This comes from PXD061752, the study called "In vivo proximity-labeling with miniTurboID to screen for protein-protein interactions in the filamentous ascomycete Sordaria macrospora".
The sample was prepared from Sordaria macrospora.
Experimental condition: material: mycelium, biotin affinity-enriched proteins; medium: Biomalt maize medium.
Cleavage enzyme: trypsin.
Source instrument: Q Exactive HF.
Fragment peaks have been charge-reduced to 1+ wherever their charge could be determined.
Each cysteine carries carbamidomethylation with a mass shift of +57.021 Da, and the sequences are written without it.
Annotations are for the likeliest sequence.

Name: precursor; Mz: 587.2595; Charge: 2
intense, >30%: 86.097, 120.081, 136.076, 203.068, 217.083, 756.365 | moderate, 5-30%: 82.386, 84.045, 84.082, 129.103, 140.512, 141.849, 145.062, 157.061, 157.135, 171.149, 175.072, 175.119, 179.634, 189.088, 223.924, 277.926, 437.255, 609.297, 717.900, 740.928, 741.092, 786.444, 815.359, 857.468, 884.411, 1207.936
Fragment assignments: b2 at 203.068, Imm-F at 120.081, y6 at 756.365, Imm-Y at 136.076, y1 at 175.119, y5 at 609.297, a2 at 175.072, y3 at 437.255, y8 at 884.411
Suggested sequence: SDSGAFGDVYR
Confidence: high
Formula: C50H72N14O19
Theoretical neutral mass: 1172.5098 Da
Explained intensity: 39%
Bond coverage: 6 of 10
Protein match: Protein kinase domain-containing protein (SMACR_04710, A0A8S8ZVJ7)
Observed mass: 1172.504 Da